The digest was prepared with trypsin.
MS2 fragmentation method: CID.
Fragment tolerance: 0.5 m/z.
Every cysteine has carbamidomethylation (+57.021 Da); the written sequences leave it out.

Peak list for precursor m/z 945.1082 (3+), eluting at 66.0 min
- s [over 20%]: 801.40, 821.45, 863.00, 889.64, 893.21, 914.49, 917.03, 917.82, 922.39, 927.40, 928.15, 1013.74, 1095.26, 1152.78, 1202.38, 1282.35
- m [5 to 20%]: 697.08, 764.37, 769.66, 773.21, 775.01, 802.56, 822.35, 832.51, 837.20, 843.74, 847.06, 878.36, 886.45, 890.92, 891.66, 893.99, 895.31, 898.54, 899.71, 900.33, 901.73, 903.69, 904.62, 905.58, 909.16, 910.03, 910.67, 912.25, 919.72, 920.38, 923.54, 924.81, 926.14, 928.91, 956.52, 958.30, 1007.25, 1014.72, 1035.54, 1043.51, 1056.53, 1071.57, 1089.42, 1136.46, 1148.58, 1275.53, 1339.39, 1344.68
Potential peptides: {"GVNCVDYFTGGDRPFLITGSDDQTAK": "99%"}
PTMs: only the fixed ones | Chemical formula: C122H185N33O43S | Calculated mass: 2832.3025 Da | Cleavages seen: 17 of 25 | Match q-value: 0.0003 | Neutral mass: 2832.303 Da
Peak labels:
ion	m/z
y7	764.37
y8	821.45
y9	922.39
y10	1035.54
y11	1148.58
y13++	697.08
y14++	775.01
y15++	832.51
y17++	889.64
y19++	1013.74
y20++	1095.26
y21++	1152.78
y22++	1202.38
y23++	1282.35
y24++	1339.39
y24+++	893.21
b9	1056.53
b14++	769.66
b15++	843.74
b16++	900.33
b17++	956.52
b18++	1007.25
b21++	1136.46
y8 13C	822.35
y9 13C	923.54